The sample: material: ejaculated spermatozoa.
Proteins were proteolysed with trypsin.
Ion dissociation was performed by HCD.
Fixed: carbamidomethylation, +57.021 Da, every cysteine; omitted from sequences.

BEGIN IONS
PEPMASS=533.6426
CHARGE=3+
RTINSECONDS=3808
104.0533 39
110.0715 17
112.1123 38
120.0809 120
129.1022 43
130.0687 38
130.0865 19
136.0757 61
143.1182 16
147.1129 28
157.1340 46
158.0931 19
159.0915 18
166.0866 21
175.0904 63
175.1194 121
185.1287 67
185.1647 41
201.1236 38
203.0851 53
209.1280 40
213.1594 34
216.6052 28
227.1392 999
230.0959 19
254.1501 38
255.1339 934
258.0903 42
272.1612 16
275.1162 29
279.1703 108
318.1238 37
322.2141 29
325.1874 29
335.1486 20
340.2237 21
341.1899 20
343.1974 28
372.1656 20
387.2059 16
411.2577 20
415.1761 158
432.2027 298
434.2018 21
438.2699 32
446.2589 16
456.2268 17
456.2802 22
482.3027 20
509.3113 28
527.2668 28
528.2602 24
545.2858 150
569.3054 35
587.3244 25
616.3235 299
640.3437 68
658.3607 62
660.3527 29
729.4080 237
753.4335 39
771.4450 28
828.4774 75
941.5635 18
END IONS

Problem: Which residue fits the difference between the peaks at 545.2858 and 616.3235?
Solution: Observed 71.0377, residue mass 71.0371, matched to alanine (A).

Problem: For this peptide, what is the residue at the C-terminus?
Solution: R = arginine.

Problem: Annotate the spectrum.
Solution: 175.12 -> y1 +R, 335.15 -> y2 +C, 432.20 -> y3 +P, 216.61 -> y3++, 545.29 -> y4 +L, 616.32 -> y5 +A, 729.41 -> y6 +L, 828.48 -> y7 +V, 941.56 -> y8 +L, 203.09 -> b2 +MA, 587.32 -> b6, 658.36 -> b7 +A, 771.45 -> b8 +L, 158.09 -> y1-NH3, 318.12 -> y2-NH3, 415.18 -> y3-NH3, 528.26 -> y4-NH3, 456.23 -> b5-H2O, 640.34 -> b7-H2O, 753.43 -> b8-H2O, 175.09 -> a2, 254.15 -> internal LGT-H2O, 272.16 -> internal LGT, 343.20 -> internal ALGT, 104.05 -> imm M

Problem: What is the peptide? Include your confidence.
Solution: MALGTLALVLALPCR - 0.99

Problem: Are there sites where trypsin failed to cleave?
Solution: No.

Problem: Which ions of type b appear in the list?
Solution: b2, b6, b7 and b8.

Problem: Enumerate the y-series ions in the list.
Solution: y1, y2, y3, y4, y5, y6, y7 and y8.